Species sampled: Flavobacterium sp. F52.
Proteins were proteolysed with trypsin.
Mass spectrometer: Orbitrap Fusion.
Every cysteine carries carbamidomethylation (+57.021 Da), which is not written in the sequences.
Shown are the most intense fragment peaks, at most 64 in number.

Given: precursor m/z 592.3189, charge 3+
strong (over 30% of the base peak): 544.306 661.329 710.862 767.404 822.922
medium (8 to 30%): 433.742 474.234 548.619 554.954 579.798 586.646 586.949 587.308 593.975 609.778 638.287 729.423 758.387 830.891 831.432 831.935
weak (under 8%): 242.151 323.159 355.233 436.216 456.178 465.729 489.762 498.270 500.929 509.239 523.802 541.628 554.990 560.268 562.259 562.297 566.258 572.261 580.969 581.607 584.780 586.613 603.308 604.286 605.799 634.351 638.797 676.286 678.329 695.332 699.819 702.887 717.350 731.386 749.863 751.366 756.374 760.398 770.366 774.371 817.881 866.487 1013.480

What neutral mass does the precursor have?
Neutral mass: 1773.935 Da; formula: (m/z − 1.00728) × 3.

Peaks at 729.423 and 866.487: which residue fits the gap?
Measured gap 137.064 versus residue mass 137.059: a match to histidine (H).

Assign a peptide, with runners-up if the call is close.
LQIVYYEHGKPQTAK [99%]

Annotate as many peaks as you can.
{"y5": 544.306, "y7": 729.423, "y8": 866.487, "y8²⁺": 433.742, "y9²⁺": 498.270, "y10²⁺": 579.798, "y11²⁺": 661.329, "y12²⁺": 710.862, "y13²⁺": 767.404, "y14²⁺": 831.432, "b2": 242.151, "b3": 355.233, "y14-NH3²⁺": 822.922, "p-NH3³⁺": 586.646, "YYE internal": 456.178, "y14²⁺+i": 831.935}

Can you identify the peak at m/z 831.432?
m/z 831.432 corresponds to y14²⁺, i.e. the last 14 residues (QIVYYEHGKPQTAK), charge 2+.

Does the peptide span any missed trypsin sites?
No, none.